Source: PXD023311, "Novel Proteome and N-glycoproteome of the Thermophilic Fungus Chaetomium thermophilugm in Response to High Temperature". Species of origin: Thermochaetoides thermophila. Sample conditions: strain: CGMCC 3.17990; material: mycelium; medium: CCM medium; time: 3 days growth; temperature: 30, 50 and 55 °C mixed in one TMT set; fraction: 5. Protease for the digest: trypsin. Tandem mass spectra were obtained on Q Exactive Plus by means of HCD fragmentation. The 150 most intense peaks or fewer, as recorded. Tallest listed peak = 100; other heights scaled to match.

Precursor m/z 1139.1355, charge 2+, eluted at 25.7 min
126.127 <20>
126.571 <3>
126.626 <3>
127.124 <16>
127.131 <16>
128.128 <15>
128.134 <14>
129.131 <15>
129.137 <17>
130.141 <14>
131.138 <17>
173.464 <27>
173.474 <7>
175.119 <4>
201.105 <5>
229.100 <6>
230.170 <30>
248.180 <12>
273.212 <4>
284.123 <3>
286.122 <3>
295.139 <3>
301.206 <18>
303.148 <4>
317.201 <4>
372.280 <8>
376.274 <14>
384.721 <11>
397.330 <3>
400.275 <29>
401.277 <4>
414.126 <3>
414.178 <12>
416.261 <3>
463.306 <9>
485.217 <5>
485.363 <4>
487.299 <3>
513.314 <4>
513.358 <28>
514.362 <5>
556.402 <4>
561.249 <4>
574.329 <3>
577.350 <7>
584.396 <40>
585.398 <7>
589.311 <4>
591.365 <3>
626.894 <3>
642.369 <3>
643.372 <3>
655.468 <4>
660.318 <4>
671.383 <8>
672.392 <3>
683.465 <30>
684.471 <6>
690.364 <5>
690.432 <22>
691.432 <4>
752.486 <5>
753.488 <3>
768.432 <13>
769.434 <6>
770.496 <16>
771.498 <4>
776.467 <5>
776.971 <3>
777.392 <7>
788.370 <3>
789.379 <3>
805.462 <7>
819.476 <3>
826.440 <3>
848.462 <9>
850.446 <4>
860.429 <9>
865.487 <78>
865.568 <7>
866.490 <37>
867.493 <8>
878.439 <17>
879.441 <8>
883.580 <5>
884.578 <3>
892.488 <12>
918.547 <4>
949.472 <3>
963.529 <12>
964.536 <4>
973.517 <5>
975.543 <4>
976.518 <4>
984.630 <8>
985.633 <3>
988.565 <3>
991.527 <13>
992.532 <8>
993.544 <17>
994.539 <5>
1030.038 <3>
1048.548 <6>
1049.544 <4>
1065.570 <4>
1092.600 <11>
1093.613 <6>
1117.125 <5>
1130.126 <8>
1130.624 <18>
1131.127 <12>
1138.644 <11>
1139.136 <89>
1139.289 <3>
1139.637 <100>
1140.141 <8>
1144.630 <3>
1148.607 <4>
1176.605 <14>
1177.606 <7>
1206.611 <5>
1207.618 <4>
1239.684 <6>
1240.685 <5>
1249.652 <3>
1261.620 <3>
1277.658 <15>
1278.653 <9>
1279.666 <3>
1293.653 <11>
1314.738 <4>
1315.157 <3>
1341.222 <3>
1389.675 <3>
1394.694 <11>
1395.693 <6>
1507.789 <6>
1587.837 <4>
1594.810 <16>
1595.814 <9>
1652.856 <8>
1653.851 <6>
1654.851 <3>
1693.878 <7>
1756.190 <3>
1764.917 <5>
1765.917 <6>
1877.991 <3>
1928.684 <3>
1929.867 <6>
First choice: [+229.1629]-AVIAVSLTSNEASDLNSK[+229.1629], probability 99%
Modifications: a TMT 6/10/11-plex tag on the N-terminus and a TMT 6/10/11-plex tag on K18
Chemical formula: C92[13C]8H171N23[15N]2O34
Precursor error: -2.8 ppm
Explained intensity: 58%
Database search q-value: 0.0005
Source protein: H/ACA ribonucleoprotein complex subunit 2 (CTHT_0066810, G0SGM0)
Position in protein: 97-114
Taxon: Chaetomium thermophilum
Order not fixed by the main ion series: N10-E11
Ions assigned:
y1 +K[+229.1629] 376.274
y2 +S 463.306
y3 +N 577.350
y4 +L 690.432
y5 +D 805.462
y6 +S 892.488
y7 +A 963.529
y9 +NE 1206.611
y10 +S 1293.653
y11 +T 1394.694
y12 +L 1507.789
y13 +S 1594.810
y14 +V 1693.878
y15 +A 1764.917
y16 +I 1877.991
b1 +[+229.1629]-A 301.206
b2 +V 400.275
b3 +I 513.358
b4 +A 584.396
b5 +V 683.465
b6 +S 770.496
b7 +L 883.580
b8 +T 984.630
b11 +SNE 1314.738
b14 +ASD 1587.837
b6-H2O 752.486
b7-H2O 865.568
a1 273.212
a2 372.280
a3 485.363
a4 556.402
a5 655.468
p-H2O++ 1130.126
p-NH3++ 1130.624
p++ 1139.136
cleaved tag 230.170
tag reporter 126.127
tag reporter 127.124
tag reporter 127.131
tag reporter 128.128
tag reporter 128.134
tag reporter 129.131
tag reporter 129.137
tag reporter 130.141
tag reporter 131.138
b2 isotope 401.277
b3 isotope 514.362
b4 isotope 585.398
b5 isotope 684.471
y4 isotope 691.432
b6-H2O isotope 753.488
b6 isotope 771.498
b7 isotope 884.578
y7 isotope 964.536
b8 isotope 985.633
p-NH3++ isotope 1131.127
p++ isotope 1139.637
p++ 2nd isotope 1140.141
y9 isotope 1207.618
y11 isotope 1395.693
y13 isotope 1595.814
y15 isotope 1765.917